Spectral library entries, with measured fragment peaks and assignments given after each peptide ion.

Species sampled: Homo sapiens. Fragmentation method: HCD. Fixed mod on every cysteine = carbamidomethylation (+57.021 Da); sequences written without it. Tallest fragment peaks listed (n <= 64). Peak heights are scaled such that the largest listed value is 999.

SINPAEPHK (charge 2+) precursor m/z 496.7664
    110.073/77 <H immonium>
    111.045/18
    115.088/16
    122.083/81
    128.108/30
    129.056/22
    129.103/48 <y1-H2O>
    130.087/26 <y1-NH3>
    141.103/18
    147.114/41 <y1>
    173.130/999 <a2>
    175.121/24
    201.125/329 <b2>
    208.066/24
    210.081/113
    212.105/43 <int NP>
    213.089/19
    228.137/31 <int IN>
    233.035/35
    235.121/133 <int PH>
    253.132/28
    255.022/23
    256.132/22
    266.118/20
    266.164/26 <y2-H2O>
    269.013/27
    270.148/16
    283.143/18 <int NPA>
    284.173/56 <y2>
    290.667/17
    298.142/45 <b3-NH3>
    313.028/19
    315.170/85 <b3>
    330.681/44 <y6-H2O 2+>
    339.685/246 <y6 2+>
    349.670/25
    358.676/55
    363.217/77 <y3-H2O>
    374.198/24
    379.188/66
    379.685/42
    381.228/420 <y3>
    387.702/27 <y7-H2O 2+>
    388.194/96 <y7-NH3 2+>
    396.707/166 <y7 2+>
    412.186/30 <int NPAE>
    454.976/18
    458.738/18
    492.263/51 <y4-H2O>
    510.273/50 <y4>
    532.257/56 <int PAEPH>
    550.268/38
    581.311/101 <y5>
    646.306/18
    660.349/50 <y6-H2O>
    664.319/20
    678.363/783 <y6>
    707.168/12
    774.400/40 <y7-H2O>
    775.384/67 <y7-NH3>
    783.400/34
    792.407/417 <y7>
    803.378/33
    916.469/41
Confidence: 0.99

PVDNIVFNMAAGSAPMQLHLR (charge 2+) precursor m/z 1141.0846
    169.134/154 <a2>
    175.119/195 <y1>
    197.129/97 <b2>
    228.135/50 <int NI>
    230.078/94 <int DN>
    288.204/186 <y2>
    312.156/315 <b3>
    315.167/48
    327.203/79 <int NIV>
    343.162/213 <int DNI>
    381.178/75
    398.204/79 <a4>
    409.173/140 <b4-NH3>
    425.205/55
    425.261/355 <y3>
    426.199/749 <b4>
    442.231/162 <int VDNI>
    494.262/156
    511.289/529 <a5>
    522.258/281 <b5-NH3>
    538.349/183 <y4>
    539.283/941 <b5>
    593.334/60
    610.358/139 <a6>
    621.326/219 <b6-NH3>
    638.352/470 <b6>
    666.403/90 <y5>
    686.345/43
    757.427/45 <a7>
    768.393/131 <b7-NH3>
    785.419/165 <b7>
    854.446/58
    882.437/117 <b8-NH3>
    894.500/999 <y7>
    899.470/126 <b8>
    954.503/65
    965.538/363 <y8>
    985.507/74 <y18 2+>
    1013.476/112 <b9-NH3>
    1030.505/170 <b9>
    1043.025/54 <y19 2+>
    1052.570/287 <y9>
    1084.517/95 <b10-NH3>
    1101.540/98 <b10>
    1109.591/941 <y10>
    1132.077/88 <precursor-H2O 2+>
    1132.575/268 <precursor-NH3 2+>
    1143.070/59
    1155.566/59
    1156.552/46
    1172.578/91 <b11>
    1180.628/801 <y11>
    1251.666/838 <y12>
    1369.651/48 <b14-H2O>
    1370.661/63 <b14-H2O M+1>
    1382.707/407 <y13>
    1388.694/44
    1496.749/540 <y14>
    1626.796/54 <y15-NH3>
    1627.778/53
    1643.819/764 <y15>
    1742.887/418 <y16>
    1856.987/45
    2108.033/45
Confidence: 0.99

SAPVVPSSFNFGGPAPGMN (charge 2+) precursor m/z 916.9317
    101.071/37
    104.053/34 <M immonium>
    110.071/57
    120.081/56 <F immonium>
    129.102/29
    133.060/101 <y1>
    136.075/47
    137.116/27
    155.081/169 <int GP>
    157.133/35
    169.133/216 <int PV-CO>
    173.128/32
    183.148/39
    185.128/31
    197.128/277 <int PV>
    214.155/29
    223.155/36
    227.101/32
    229.154/42
    238.117/26 <b3-H2O>
    244.092/26
    251.149/31
    256.128/154 <b3>
    264.100/81 <y2>
    268.165/86 <int APV>
    268.198/50
    286.121/131 <int PGM>
    286.173/44
    296.196/175 <int PVV>
    321.122/37 <y3>
    327.202/90 <a4>
    337.186/105 <b4-H2O>
    355.196/271 <b4>
    365.218/28
    367.232/44 <int APVV>
    401.146/170 <y4-NH3>
    418.174/999 <y4>
    420.172/37
    426.269/68 <a5>
    436.255/113 <b5-H2O>
    447.191/35
    454.266/137 <b5>
    533.231/38 <int PSSFN>
    586.262/64 <y6>
    643.281/45 <y7>
    680.300/65 <int PSSFNF>
    700.305/72 <y8>
    847.373/42 <y9>
    934.434/31
    944.421/46
    945.409/113
    962.430/150
    971.537/26
    1061.498/40
    1116.518/47
    1247.563/60
    1257.631/42
    1258.614/31
    1275.641/29
    1279.664/27
    1362.575/61 <y14-NH3>
    1379.602/178 <y14>
    1398.667/32 <b15-NH3>
    1415.679/62 <b15>
Confidence: 0.99

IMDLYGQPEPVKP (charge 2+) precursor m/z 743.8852
    110.071/166
    116.071/154 <y1>
    116.177/56
    120.081/67
    121.042/46
    121.051/57
    125.337/55
    129.103/816
    130.259/56
    136.076/374 <Y immonium>
    137.003/65
    147.114/108
    149.045/68
    162.054/70
    166.061/521
    169.133/566
    213.087/108
    217.137/529 <a2>
    237.135/115
    244.167/617 <y2>
    245.133/159 <b2>
    252.318/86
    265.131/756
    265.155/96
    281.052/174
    294.951/344
    299.061/496
    301.060/178
    325.224/850 <y3-H2O>
    332.194/160
    360.159/999 <b3>
    392.182/103 <int DLY>
    412.197/116
    440.287/594 <y4>
    505.263/100
    523.226/122 <int MDLY>
    551.317/514 <y5-H2O>
    591.106/101
    637.315/122
    666.384/466 <y6>
    736.409/117
    785.409/111
    821.396/168 <b7>
    851.461/861 <y8>
    866.666/105
    1014.535/632 <y9>
    1075.537/208
    1222.591/183
    1242.644/404 <y11>
    1243.637/554 <y11 M+1>
Confidence: 0.99

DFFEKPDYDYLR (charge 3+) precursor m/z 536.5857
    112.134/12
    120.081/609 <F immonium>
    120.089/26
    128.514/12
    129.103/648
    130.065/98
    136.076/109 <Y immonium>
    149.045/29
    153.397/13
    159.092/14
    167.056/101
    172.076/43
    175.087/164
    175.120/75 <y1>
    185.092/18 <int PD-CO>
    186.091/19
    190.087/82
    213.087/24 <int PD>
    217.097/93
    218.082/20
    222.124/21
    235.108/999 <a2>
    239.096/38
    240.135/245
    249.124/94 <int FE-CO>
    263.103/116 <b2>
    271.179/19 <y2-NH3>
    277.119/27 <int FE>
    281.051/45
    299.062/637
    301.058/29
    344.975/40
    359.029/75
    405.229/19
    411.945/21
    415.037/156
    427.181/19
    451.267/209 <y3>
    454.546/19
    471.221/71 <y7 2+>
    491.176/22 <int PDYD>
    503.110/23
    504.107/39
    525.240/21
    527.263/28
    566.297/97 <y4>
    591.286/26
    673.325/132 <y10 2+>
    673.831/174 <y10 2+ M+1>
    689.987/23
    729.357/219 <y5>
    844.387/47 <y6>
    941.439/913 <y7>
    1069.542/31 <y8>
Confidence: 0.99

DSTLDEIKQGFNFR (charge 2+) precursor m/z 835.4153
    120.081/223 <F immonium>
    129.102/358
    130.086/126
    136.076/121
    147.113/125
    159.092/109
    175.119/121 <y1>
    215.140/78 <int TL>
    216.098/74
    237.124/753
    240.134/56
    243.109/76
    245.077/72 <int DE>
    257.161/63 <int KQ>
    260.199/75
    268.094/118
    279.147/64
    286.104/615 <b3-H2O>
    294.952/230
    304.114/137 <b3>
    330.165/92 <int TLD>
    332.123/69
    345.176/60
    358.161/114 <int LDE>
    360.118/130
    362.206/442
    399.187/137 <b4-H2O>
    417.200/75 <b4>
    436.229/112 <y3>
    466.336/74
    473.196/109
    491.291/59
    514.217/98 <b5-H2O>
    532.229/91 <b5>
    542.221/63
    557.206/233
    560.236/70
    560.801/243 <y9-H2O 2+>
    570.360/64
    627.314/224 <y10 2+>
    640.319/779 <y5>
    643.258/238 <b6-H2O>
    661.266/302 <b6>
    683.863/225 <y11 2+>
    734.881/84
    751.358/99 <y6-NH3>
    768.380/844 <y6>
    777.896/234 <y13 2+>
    778.402/284 <y13 2+ M+1>
    813.890/69
    817.381/102
    826.415/131 <precursor-H2O 2+>
    826.908/475 <precursor-NH3 2+>
    880.439/86
    896.474/999 <y7>
    1009.567/458 <y8>
    1010.549/78
    1138.600/257 <y9>
    1236.600/84 <y10-NH3>
    1253.620/750 <y10>
    1366.713/188 <y11>
    1403.502/259
    1404.526/130
    1419.568/80
Confidence: 0.99